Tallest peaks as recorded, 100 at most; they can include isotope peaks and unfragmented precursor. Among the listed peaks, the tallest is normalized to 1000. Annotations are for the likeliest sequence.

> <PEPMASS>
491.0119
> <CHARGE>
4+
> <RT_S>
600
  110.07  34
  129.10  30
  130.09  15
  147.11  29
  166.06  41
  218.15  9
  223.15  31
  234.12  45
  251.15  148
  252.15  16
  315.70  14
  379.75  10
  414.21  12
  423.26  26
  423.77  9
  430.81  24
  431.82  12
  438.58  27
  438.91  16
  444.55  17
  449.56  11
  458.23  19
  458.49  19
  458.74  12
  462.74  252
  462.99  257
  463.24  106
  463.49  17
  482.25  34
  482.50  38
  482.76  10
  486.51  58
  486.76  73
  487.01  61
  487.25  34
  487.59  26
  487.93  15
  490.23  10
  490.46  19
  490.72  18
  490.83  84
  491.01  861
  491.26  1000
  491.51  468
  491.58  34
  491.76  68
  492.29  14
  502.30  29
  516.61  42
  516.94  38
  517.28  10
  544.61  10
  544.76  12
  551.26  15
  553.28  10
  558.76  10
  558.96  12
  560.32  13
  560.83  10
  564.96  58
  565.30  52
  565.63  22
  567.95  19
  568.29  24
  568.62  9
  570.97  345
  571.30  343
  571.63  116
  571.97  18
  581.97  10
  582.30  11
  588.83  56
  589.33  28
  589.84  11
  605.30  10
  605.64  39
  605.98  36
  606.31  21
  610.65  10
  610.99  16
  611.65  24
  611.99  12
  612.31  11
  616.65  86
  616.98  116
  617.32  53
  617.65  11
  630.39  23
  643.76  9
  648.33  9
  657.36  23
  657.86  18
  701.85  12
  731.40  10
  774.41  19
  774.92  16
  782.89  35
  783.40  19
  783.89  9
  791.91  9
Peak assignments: imm(H) = 110.07 | y1-18 = 129.10 | y1-17 = 130.09 | y1 = 147.11 | y2 = 218.15 | a2 = 223.15 | b2 = 251.15 | b2 isotope = 252.15 | y6^2+ = 315.70 | y7^2+ = 379.75 | b3 = 414.21 | y8^2+ = 423.26 | y8^2+ isotope = 423.77 | y12^3+ = 438.58 | y12^3+ isotope = 438.91 | b11^3+ = 444.55 | y16^4+ = 462.74 | y16^4+ isotope = 462.99 | y16^4+ 2nd isotope = 463.24 | y16^4+ 3rd isotope = 463.49 | precursor-18^4+ = 486.51 | precursor-17^4+ = 486.76 | precursor-17^4+ isotope = 487.01 | b12^3+ = 487.25 | b12^3+ isotope = 487.59 | b12^3+ 2nd isotope = 487.93 | precursor^4+ = 491.01 | precursor^4+ isotope = 491.26 | precursor^4+ 2nd isotope = 491.51 | precursor^4+ 3rd isotope = 491.76 | y5 = 502.30 | y14^3+ = 516.61 | y14^3+ isotope = 516.94 | y14^3+ 2nd isotope = 517.28 | b9^2+ = 558.76 | y10^2+ = 560.32 | y15^3+ = 570.97 | y15^3+ isotope = 571.30 | y15^3+ 2nd isotope = 571.63 | y15^3+ 3rd isotope = 571.97 | b15^3+ = 581.97 | b15^3+ isotope = 582.30 | y11^2+ = 588.83 | y11^2+ isotope = 589.33 | y11^2+ 2nd isotope = 589.84 | b16^3+ = 605.64 | b16^3+ isotope = 605.98 | b16^3+ 2nd isotope = 606.31 | y16^3+ = 616.65 | y16^3+ isotope = 616.98 | y16^3+ 2nd isotope = 617.32 | y6 = 630.39 | y12^2+ = 657.36 | y12^2+ isotope = 657.86 | y14^2+ = 774.41
Shortlist:
* LHYSFHGHHSKKGQVAK 99%
Molecular formula: C89H133N29O22 | Precursor error: +0.3 ppm | Neutral mass: 1960.018 Da | Order taken from the database: S4-F5, G13-V15

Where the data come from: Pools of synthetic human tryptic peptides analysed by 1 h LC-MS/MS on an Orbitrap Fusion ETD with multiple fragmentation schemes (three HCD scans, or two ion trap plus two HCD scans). Sample details: run type: standard. The experiment used HCD for fragmentation. These are synthetic peptides, not a digest.